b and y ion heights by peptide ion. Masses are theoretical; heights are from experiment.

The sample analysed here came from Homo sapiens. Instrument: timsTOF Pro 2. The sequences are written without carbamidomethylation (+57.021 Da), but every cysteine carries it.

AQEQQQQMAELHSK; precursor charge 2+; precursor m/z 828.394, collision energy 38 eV
200.103	69	b2
234.145	100	y2
329.146	45	b3
371.204	48	y3
457.204	70	b4
484.288	59	y4
585.263	46	b5
613.330	91	y5
684.367	50	y6
713.321	55	b6
815.408	49	y7
841.380	51	b7
943.467	45	y8
972.420	41	b8
1043.458	35	b9
1071.525	51	y9
1199.584	20	y10
1327.642	39	y11
1422.643	41	b12
1456.685	16	y12
1509.675	41	b13

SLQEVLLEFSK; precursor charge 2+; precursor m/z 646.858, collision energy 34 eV
623.340	100	y5
736.424	69	y6
835.492	93	y7
964.535	80	y8
1092.594	81	y9

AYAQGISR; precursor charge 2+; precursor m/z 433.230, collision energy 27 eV
235.108	36	b2
262.151	23	y2
375.235	36	y3
432.257	43	y4
560.315	58	y5
631.352	100	y6
794.416	26	y7

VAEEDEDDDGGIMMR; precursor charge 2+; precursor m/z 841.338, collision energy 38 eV
300.155	92	b3
306.159	59	y2
429.198	64	b4
437.200	54	y3
544.225	88	b5
550.284	98	y4
607.305	57	y5
664.327	100	y6
673.268	83	b6
779.354	65	y7
894.381	80	y8
903.321	52	b8
1009.408	58	y9
1018.348	31	b9
1132.391	59	b11
1138.450	18	y10
1245.475	32	b12
1253.477	20	y11
1376.516	46	b13
1382.520	42	y12
1511.562	32	y13

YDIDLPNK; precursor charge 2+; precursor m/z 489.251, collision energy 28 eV
279.098	100	b2
358.208	44	y3
392.182	42	b3
471.293	49	y4
507.209	44	b4
586.320	72	y5
620.293	90	b5
699.404	93	y6
717.345	13	b6
814.430	37	y7

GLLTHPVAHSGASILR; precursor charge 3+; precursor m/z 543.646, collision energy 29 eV
385.245	57	b4
535.791	72	b11(2+)
554.317	42	y11(2+)
616.378	100	y6
703.410	47	y7
729.912	69	y14(2+)
789.462	44	b8

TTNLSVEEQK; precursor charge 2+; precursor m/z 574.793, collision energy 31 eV
275.171	48	y2
404.214	42	y3
533.257	62	y4
632.325	71	y5
719.357	42	y6
832.441	31	y7
946.484	100	y8
1047.532	21	y9

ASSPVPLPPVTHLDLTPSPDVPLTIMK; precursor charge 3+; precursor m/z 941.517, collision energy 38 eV
343.161	62	b4
391.237	85	y3
442.230	56	b5
539.282	46	b6
599.331	100	y11(2+)
649.855	57	y12(2+)
652.366	76	b7
801.490	17	y7
813.448	54	b16(2+)
861.975	73	b17(2+)
916.517	65	y8
1013.570	66	y9
1086.093	58	y20(2+)
1191.161	78	y22(2+)
1197.655	44	y11
1240.695	72	y23(2+)
1289.222	48	y24(2+)
1298.702	53	y12
1524.842	51	b15

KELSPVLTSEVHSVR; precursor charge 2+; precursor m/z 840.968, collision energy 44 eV
371.229	66	b3
458.261	100	b4
1027.553	43	y9
1126.621	14	y10
1223.674	61	y11
1310.706	35	y12